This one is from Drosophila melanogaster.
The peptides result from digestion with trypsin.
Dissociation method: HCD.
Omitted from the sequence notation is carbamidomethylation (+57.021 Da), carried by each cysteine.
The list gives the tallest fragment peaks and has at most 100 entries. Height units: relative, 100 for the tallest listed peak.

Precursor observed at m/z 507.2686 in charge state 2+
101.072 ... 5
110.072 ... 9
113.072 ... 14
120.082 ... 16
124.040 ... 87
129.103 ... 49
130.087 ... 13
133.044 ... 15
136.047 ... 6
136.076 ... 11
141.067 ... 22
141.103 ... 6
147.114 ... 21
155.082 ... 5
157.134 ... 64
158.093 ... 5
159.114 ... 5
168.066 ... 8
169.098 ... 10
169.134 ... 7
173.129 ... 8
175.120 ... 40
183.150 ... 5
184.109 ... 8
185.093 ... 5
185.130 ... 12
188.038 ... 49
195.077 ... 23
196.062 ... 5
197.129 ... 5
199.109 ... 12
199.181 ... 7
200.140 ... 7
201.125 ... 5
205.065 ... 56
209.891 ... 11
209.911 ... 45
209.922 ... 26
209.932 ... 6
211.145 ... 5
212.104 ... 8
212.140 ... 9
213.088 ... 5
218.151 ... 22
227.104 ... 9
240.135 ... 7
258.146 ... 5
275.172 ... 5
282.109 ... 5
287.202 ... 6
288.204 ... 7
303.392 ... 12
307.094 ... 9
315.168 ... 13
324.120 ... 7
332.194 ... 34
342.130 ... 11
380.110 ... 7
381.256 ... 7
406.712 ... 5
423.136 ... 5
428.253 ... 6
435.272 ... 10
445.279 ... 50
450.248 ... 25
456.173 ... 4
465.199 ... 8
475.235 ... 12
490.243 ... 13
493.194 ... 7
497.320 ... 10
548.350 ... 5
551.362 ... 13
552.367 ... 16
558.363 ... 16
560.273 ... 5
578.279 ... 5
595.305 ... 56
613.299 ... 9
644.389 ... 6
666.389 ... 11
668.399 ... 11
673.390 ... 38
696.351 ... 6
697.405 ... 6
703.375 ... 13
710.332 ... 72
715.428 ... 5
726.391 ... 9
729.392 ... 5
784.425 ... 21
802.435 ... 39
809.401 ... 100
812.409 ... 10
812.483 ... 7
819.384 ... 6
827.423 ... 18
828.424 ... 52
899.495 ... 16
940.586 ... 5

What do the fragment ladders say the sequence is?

The precursor ion at m/z 507.2686 carries charge 2+, so its neutral mass is 1012.523 Da.

The y-ion series, read from the C-terminus, with a start of 19.018 (water plus a proton):
y1 147.114: +128.096 = K
y2 218.151: +71.037 = A
y3 332.194: +114.043 = N
y4 445.279: +113.085 = L/I
y5 558.363: +113.084 = L/I
y6 673.390: +115.027 = D
y7 802.435: +129.045 = E
y8 899.495: +97.060 = P
Remainder from the last y ion to MH+: 114.03 = N

b series read N-terminus first; origin at a proton (1.007):
b2 212.104: +211.097 = a gap that fits N + P (order open)
b4 456.173: +244.069 = a gap that fits D + E, or M(+15.99) + P (order open)

matched_peptide = NPEDLLNAK; calculated_mass = 1012.519 Da. The steps do not tell L from I, so the letters chosen there are not shown by the ladders.

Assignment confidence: confident
Fragment assignments: 129.103 (y1-H2O); 130.087 (y1-NH3); 147.114 (y1); 184.109 (a2); 195.077 (b2-NH3); 200.140 (y2-H2O); 201.125 (y2-NH3); 212.104 (b2); 218.151 (y2); 315.168 (y3-NH3); 324.120 (b3-NH3); 332.194 (y3); 342.130 (internal PED); 428.253 (y4-NH3); 445.279 (y4); 450.248 (y8^2); 456.173 (b4); 558.363 (y5); 673.390 (y6); 784.425 (y7-H2O); 802.435 (y7); 899.495 (y8)